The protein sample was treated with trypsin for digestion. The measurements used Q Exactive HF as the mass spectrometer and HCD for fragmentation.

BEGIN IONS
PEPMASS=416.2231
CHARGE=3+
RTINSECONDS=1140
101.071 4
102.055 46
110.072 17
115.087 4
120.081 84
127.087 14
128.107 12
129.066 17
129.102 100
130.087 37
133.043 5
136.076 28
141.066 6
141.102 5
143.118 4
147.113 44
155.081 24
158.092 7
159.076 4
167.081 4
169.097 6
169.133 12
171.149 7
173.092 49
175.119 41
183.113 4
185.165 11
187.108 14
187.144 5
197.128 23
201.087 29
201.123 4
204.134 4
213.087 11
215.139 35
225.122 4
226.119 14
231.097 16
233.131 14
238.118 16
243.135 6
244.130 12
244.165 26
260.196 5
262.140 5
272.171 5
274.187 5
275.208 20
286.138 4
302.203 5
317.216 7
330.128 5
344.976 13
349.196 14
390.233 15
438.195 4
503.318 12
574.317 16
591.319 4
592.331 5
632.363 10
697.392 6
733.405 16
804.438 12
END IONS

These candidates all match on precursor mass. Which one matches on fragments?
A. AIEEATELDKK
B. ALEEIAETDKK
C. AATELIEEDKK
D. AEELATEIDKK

Answer: D

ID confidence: very high
What each peak is: 102.055 -> imm. E, 129.102 -> y1-H2O, 130.087 -> y1-NH3, 147.113 -> y1, 173.092 -> a2, 187.108 -> y3-NH3^2, 201.087 -> b2, 275.208 -> y2, 330.128 -> b3, 390.233 -> y3, 503.318 -> y4, 632.363 -> y5, 733.405 -> y6, 804.438 -> y7